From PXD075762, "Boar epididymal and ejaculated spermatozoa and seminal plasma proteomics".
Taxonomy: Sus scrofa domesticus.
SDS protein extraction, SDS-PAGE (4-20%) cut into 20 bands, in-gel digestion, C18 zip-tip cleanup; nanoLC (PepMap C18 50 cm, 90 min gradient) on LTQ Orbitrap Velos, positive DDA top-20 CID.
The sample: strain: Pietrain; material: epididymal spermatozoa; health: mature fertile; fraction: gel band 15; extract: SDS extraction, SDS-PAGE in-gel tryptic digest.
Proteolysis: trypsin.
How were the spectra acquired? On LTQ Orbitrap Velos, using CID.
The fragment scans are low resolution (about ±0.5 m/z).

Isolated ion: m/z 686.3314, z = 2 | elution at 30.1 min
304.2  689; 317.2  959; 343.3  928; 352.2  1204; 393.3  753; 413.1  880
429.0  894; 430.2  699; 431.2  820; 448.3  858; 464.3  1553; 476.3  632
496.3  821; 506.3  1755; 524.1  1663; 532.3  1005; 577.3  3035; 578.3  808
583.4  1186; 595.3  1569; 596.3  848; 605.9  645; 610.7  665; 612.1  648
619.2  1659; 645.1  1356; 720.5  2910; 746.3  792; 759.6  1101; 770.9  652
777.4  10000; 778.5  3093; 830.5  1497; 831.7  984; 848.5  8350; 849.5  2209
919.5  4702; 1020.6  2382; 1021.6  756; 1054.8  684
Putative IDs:
* MGYTAAGTSTNGIK [very high, 99%]
Mods: none; Elemental formula: C57H94N16O21S; Theoretical neutral mass: 1370.6500 Da; Precursor mass error: -1.3 ppm; Share of listed intensity explained: 73%; Backbone bonds with an ion: 8 of 13; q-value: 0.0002; Precursor neutral mass: 1370.648 Da
Labelled peaks: y8 at 777.4; y9 at 848.5; y10 at 919.5; y8 isotope at 778.5; b6-H2O at 577.3; y7 at 720.5; y11 at 1020.6; y9 isotope at 849.5; b5-H2O at 506.3; b6 at 595.3; y9-H2O at 830.5; b3 at 352.2; y12-H2O^2+ at 583.4; y5 at 532.3; y9-H2O isotope at 831.7; y3 at 317.2; a5 at 496.3; y4 at 431.2; b6-H2O isotope at 578.3; y11 isotope at 1021.6